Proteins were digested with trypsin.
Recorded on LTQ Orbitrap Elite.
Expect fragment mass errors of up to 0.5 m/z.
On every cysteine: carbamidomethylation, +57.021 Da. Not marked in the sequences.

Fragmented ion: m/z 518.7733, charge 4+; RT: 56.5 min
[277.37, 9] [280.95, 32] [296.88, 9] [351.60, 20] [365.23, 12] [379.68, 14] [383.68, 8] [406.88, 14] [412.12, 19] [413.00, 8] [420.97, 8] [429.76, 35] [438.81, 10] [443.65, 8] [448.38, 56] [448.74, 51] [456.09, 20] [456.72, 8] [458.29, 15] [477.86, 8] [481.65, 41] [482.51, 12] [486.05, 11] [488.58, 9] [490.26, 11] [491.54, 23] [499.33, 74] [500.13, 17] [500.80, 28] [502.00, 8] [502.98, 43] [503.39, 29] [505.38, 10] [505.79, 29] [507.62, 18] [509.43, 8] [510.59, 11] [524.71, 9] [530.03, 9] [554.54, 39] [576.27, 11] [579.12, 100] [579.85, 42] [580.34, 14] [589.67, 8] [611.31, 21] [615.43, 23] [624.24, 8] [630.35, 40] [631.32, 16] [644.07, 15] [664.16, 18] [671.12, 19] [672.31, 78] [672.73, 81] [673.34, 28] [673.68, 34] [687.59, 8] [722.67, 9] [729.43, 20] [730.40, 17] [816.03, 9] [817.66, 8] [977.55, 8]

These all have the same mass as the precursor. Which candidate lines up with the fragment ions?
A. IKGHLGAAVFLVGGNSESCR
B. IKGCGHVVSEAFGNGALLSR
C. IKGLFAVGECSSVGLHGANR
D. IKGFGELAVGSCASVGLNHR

Option: C; peptide: IKGLFAVGECSSVGLHGANR.

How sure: high, 99%
Ion assignments:
b7++	365.23
b4 or y8++	412.12
y12+++	429.76
y13+++	448.74
b9++	458.29
y14+++	481.65
y10++	499.33
y16+++ or y5	554.54
y11++	579.12
b6	630.35
b6 isotope	631.32
y12++	644.07
y13++	672.73
b7	729.43